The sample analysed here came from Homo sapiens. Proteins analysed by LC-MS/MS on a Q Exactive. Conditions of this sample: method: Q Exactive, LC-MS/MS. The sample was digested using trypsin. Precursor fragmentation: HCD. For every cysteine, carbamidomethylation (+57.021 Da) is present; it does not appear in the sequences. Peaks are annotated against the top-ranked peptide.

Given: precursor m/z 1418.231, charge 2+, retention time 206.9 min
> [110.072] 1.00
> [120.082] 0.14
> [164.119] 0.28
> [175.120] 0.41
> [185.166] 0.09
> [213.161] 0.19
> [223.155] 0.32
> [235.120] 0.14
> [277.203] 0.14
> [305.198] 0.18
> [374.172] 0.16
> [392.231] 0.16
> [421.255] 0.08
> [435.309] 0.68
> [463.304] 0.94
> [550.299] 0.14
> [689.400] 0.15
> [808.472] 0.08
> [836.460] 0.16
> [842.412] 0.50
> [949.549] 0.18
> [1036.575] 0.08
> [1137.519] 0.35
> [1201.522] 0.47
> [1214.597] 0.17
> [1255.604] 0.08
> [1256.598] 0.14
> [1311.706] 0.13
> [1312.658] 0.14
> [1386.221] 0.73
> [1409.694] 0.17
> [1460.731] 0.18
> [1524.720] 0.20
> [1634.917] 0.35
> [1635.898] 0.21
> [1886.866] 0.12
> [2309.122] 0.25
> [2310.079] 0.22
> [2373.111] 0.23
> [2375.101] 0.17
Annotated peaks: y1 = 175.120, y3 = 421.255, y4 = 550.299, y6 = 842.412, y9 = 1201.522, y12 = 1524.720, y16 = 1886.866, y20 = 2373.111, y21^2+ = 1255.604, b2 = 213.161, b4 = 463.304, b6 = 689.400, b7 = 836.460, b8 = 949.549, b9 = 1036.575, b12 = 1311.706, b15 = 1634.917, y9-64 = 1137.519, y20-64 = 2309.122, a2 = 185.166, a4 = 435.309, a7 = 808.472, p-64^2+ = 1386.221, p-17^2+ = 1409.694, int(HP) = 235.120, int(PEF) = 374.172, Imm-H = 110.072, Imm-F = 120.082
Proposed peptide: VILHPEFLSSTSPLLPM(+15.99)DYEEFVR
Confidence in the match: very strong
Modified residues: oxidation on M17; Calculated monoisotopic mass: 2834.4201 Da; Bonds covered: 13 of 23; From protein: Glycogen [starch] synthase, liver (GYS2, P54840); Organism: Homo sapiens; Residues whose order the peaks leave open: V1-I2, P5-E6, S10-S12, P13-L15, P16-D18, Y19-E20, F22-V23